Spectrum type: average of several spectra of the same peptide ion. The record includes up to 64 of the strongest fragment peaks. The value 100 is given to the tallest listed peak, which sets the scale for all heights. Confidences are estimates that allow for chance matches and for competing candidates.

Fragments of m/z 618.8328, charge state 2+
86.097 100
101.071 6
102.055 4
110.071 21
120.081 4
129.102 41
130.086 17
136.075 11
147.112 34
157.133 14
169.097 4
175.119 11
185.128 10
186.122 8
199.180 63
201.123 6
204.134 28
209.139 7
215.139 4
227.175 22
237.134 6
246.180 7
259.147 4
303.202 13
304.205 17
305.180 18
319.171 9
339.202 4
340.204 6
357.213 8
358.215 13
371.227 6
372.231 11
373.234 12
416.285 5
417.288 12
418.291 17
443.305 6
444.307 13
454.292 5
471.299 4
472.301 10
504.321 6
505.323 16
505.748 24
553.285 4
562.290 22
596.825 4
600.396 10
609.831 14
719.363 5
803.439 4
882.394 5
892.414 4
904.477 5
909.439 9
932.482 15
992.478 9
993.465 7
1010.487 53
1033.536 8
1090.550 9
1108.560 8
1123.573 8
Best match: LLTW(+3.99)REETGK - near certain
Chemical formula: C54H89N15O18; Monoisotopic mass: 1235.6510 Da; Share of listed intensity explained: 62%; From protein: Ketol-acid reductoisomerase (NADP(+)) (ilvC, P05793); Taxon: Escherichia coli; Order not fixed by the main ion series: R5-E6
Fragment annotation: [(86.097, "imm(L/I)"), (199.180, "a2"), (1010.487, "y8"), (129.102, "y1-H2O"), (147.112, "y1"), (204.134, "y2"), (505.748, "y8++"), (227.175, "b2"), (562.290, "y9++"), (305.180, "y3"), (130.086, "y1-NH3"), (932.482, "b7"), (609.831, "p-H2O++"), (909.439, "y7"), (1090.550, "b9"), (992.478, "y8-H2O"), (1123.573, "y9"), (186.122, "y2-H2O"), (1033.536, "b8"), (993.465, "y8-NH3"), (719.363, "y6"), (904.477, "a7"), (892.414, "y7-NH3"), (102.055, "imm(E)"), (553.285, "y9-H2O++"), (215.139, "int(LT)"), (803.439, "b6")]

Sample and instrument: Sample source (organism): Escherichia coli. For these spectra the fragmentation method was HCD.